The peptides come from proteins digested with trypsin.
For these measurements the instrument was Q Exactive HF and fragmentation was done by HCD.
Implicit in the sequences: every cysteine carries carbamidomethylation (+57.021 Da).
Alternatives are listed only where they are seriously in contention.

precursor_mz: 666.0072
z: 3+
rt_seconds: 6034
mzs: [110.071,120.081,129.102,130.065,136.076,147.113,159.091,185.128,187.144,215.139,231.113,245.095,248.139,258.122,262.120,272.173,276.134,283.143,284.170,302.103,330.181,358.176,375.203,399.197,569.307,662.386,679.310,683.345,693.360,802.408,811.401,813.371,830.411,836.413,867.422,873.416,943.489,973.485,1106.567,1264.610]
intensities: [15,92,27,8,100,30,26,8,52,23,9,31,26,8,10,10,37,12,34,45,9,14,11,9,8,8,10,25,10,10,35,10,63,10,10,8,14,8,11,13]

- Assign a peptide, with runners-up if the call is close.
    QFVPM(+15.99)LGTYIFNGIDHK, 99%

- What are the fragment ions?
  y1 147.113, y2 284.170, y3 399.197, y5 569.307, y6 683.345, y7 830.411, y8 943.489, y9 1106.567, y11 1264.610, y14^2 811.401, b2 276.134, b3 375.203, y1-H2O 129.102, y14-H2O^2 802.408, b2-H2O 258.122, b3-NH3 358.176, b8-NH3 873.416, a2 248.139, int PM(+15.99) 245.095, int FN 262.120, int PM(+15.99)LGTY 679.310, Imm-H 110.071, Imm-F 120.081, Imm-Y 136.076

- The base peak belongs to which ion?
  That's Imm-Y at m/z 136.076, in other words the immonium ion of tyrosine.